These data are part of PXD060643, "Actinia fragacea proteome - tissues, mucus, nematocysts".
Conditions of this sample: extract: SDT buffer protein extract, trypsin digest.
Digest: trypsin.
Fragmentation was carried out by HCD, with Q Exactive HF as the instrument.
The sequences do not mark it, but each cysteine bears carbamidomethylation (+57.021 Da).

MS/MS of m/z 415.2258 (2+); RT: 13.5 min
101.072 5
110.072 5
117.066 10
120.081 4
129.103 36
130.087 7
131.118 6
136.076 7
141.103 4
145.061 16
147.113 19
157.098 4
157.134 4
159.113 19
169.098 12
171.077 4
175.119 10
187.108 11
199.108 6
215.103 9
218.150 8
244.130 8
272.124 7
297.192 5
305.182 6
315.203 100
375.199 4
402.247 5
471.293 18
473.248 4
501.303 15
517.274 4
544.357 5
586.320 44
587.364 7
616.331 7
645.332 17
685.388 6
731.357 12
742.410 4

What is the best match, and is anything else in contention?
SGVDGVPAK
Confidence: 99%

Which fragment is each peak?
- a2, 117.066
- y1-H2O, 129.103
- y1-NH3, 130.087
- PA-CO internal, 141.103
- b2, 145.061
- y1, 147.113
- GV internal, 157.098
- PA internal, 169.098
- VD-CO internal, 187.108
- VD internal, 215.103
- y2, 218.150
- b3, 244.130
- GVD internal, 272.124
- y3-H2O, 297.192
- y3, 315.203
- y5, 471.293
- y6, 586.320
- y7, 685.388
- y8, 742.410

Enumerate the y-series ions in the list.
y1, y2, y3, y5, y6, y7 and y8.

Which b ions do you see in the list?
b2 and b3.